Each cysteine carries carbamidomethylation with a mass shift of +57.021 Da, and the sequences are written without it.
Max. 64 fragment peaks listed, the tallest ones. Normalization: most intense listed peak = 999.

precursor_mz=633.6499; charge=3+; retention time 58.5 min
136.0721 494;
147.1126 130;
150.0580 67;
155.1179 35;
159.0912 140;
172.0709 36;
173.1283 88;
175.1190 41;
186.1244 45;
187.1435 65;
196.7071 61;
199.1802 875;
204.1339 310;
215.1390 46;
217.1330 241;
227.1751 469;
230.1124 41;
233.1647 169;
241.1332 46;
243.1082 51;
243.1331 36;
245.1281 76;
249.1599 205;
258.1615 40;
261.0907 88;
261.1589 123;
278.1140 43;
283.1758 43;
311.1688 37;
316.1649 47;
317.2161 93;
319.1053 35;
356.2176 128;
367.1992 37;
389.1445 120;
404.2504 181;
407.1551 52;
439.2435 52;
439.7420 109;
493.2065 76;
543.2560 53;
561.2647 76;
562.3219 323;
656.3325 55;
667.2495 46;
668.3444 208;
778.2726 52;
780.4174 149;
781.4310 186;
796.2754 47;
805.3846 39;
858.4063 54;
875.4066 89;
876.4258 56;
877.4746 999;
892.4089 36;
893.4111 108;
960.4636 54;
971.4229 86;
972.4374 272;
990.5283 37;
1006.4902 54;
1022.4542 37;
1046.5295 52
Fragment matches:
147.1126 → y1 +K
204.1339 → y2 +G
317.2161 → y3 +I
404.2504 → y4 +S
562.3219 → y6 +SA
780.4174 → y8 +FA
877.4746 → y9 +P
439.2435 → y9++
893.4111 → y17++
227.1751 → b2 +LL
356.2176 → b3 +E
1022.4542 → b9
186.1244 → y2-H2O
1006.4902 → y10-H2O
561.2647 → y11-NH3++
858.4063 → b8-NH3
199.1802 → a2
172.0709 → internal GN
215.1390 → internal LE-CO
217.1330 → internal PF-CO
230.1124 → internal ASA
243.1082 → internal NAG
243.1331 → internal LE
245.1281 → internal PF
278.1140 → internal YN
316.1649 → internal PFA
319.1053 → internal GNM[+15.9949]
389.1445 → internal EYN-H2O
407.1551 → internal EYN
Call: LLEYNAGNM[+15.9949]PFASASIGK
Match confidence: confident, 99%
Runners-up: none found
Mods: oxidation on M9; Formula: C84H131N21O27S; Precursor mass error: +1.8 ppm; Bond coverage: 10 of 17; From protein: glycine--tRNA ligase (SMACR_08842, A0A8S8ZGD1); Protein positions: 303-320; Neutral mass: 1897.928 Da

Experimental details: Material from Sordaria macrospora was analysed. Sample conditions: strain: R19027 (wild type); genotype: wild type; genome: PRJNA391581; material: mycelium; time: 7 days; medium: BMM liquid medium; method: trypsin digestion, pH 8. Protease: trypsin.